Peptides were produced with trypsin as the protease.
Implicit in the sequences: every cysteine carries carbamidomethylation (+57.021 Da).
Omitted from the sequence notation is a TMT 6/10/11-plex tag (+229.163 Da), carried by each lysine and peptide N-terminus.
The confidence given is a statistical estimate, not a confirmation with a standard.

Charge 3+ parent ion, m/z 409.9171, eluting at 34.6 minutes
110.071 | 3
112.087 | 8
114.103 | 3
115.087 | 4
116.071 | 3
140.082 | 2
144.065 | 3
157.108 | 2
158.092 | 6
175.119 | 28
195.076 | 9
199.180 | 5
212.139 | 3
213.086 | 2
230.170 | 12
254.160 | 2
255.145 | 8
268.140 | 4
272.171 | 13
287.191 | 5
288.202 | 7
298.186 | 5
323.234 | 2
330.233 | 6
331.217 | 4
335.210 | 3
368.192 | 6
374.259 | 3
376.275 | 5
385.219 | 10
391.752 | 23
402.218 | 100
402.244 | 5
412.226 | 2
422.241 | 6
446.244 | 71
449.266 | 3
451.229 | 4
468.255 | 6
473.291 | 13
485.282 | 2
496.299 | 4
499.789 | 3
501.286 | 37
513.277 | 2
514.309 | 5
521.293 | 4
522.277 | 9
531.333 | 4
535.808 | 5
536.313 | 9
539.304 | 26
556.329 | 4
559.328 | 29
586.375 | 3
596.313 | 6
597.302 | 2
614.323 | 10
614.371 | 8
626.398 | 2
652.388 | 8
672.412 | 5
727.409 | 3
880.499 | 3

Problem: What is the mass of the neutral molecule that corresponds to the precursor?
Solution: 1226.729 Da, found by subtracting 1.00728 from the m/z and multiplying the difference by 3.

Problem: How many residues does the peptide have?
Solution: 8 residues long.

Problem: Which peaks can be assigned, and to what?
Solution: 175.119 = y1 +R; 272.171 = y2 +P; 556.329 = y4 +QR; 335.210 = y5^2 +I; 391.752 = y6^2 +L; 449.266 = y7^2 +D; 331.217 = b1 +T; 446.244 = b2 +D; 559.328 = b3 +L; 672.412 = b4 +I; 157.108 = y1-H2O; 158.092 = y1-NH3; 254.160 = y2-H2O; 255.145 = y2-NH3; 539.304 = y4-NH3; 652.388 = y5-NH3; 880.499 = y7-NH3; 531.333 = a3; 614.371 = p^2; 112.087 = immonium R-NH3; 230.170 = cleaved tag

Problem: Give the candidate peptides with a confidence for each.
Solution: TDLIQRPR, 0.99

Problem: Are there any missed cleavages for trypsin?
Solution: The peptide contains none.

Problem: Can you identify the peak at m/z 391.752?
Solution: That peak, m/z 391.752, is y6^2: the last 6 residues (LIQRPR), charge 2+.

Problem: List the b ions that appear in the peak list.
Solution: b1, b2, b3 and b4.

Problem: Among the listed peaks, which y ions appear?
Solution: y1, y2, y4, y5, y6 and y7.